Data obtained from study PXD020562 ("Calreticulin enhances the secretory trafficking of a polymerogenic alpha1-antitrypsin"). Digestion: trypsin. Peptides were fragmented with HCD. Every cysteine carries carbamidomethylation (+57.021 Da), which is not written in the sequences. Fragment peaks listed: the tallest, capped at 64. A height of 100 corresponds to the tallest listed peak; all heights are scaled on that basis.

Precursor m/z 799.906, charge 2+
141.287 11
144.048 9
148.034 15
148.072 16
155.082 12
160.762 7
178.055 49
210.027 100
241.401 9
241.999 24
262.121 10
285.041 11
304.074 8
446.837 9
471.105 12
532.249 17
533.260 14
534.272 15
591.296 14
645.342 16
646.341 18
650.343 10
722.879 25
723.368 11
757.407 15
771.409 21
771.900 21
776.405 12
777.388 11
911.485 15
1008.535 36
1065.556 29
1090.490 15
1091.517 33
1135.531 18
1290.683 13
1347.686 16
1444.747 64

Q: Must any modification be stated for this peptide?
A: No, none.

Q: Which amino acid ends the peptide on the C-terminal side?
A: Arginine, i.e. R.

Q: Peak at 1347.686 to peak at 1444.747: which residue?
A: Delta = 97.061; match: proline (P) (residue mass 97.053).

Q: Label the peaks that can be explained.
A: 757.407 is y_7, 911.485 is y_9, 1008.535 is y_10, 1065.556 is y_11, 1290.683 is y_13, 1347.686 is y_14, 1444.747 is y_15, 722.879 is y_15²⁺, 771.409 is y_16²⁺, 155.082 is b_2, 534.272 is b_6, 591.296 is b_7

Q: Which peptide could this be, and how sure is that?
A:
* GPPGPQGPPGPPGPSFR, secure, 99%